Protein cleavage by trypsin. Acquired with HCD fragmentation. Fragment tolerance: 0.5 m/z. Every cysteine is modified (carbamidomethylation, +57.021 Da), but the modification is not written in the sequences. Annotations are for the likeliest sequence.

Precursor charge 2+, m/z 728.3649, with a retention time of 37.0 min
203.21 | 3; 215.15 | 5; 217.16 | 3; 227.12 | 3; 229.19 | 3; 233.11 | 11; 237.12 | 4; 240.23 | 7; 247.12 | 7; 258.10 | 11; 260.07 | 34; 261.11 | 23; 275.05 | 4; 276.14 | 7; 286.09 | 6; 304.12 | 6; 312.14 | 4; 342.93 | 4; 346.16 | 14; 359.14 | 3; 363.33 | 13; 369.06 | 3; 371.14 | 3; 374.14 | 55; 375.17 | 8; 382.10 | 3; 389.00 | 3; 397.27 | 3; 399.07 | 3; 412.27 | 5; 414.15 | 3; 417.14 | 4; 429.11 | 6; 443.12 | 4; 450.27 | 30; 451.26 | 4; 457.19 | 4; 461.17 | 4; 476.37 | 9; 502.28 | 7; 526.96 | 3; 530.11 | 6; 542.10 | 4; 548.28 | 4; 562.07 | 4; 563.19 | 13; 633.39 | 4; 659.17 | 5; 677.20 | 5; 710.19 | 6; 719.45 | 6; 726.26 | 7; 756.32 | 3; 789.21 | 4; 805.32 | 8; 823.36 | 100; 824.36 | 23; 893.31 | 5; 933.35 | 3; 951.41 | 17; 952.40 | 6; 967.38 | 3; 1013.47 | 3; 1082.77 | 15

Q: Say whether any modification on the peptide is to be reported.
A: Yes. Present: cyclisation to pyroglutamate on the N-terminus.

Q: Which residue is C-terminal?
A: Lysine, written K.

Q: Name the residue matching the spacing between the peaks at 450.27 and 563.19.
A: Observed difference: 112.92. Matching residue: leucine or isoleucine (L/I). Residue mass: 113.08.

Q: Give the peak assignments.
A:
  823.36 y7
  374.14 b3
  450.27 y4
  824.36 y7 M+1
  951.41 y8
  1082.77 y9
  346.16 a3 or y3-NH3
  363.33 y3
  563.19 y5
  258.10 b2-NH3 or y2-H2O
  476.37 y8++
  805.32 y7-H2O
  375.17 b3 M+1
  276.14 y2
  726.26 y6
  247.12 a2
  952.40 y8 M+1
  893.31 b7
  451.26 y4 M+1
  275.05 b2
  633.39 b5

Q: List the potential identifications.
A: [Gln->pyro-Glu]-QYVMKPYISSEK
ID confidence: secure
Lower-ranked matches: n/a

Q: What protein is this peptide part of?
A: Uncharacterized protein YtzB (ytzB, O32065), residues 22 to 33.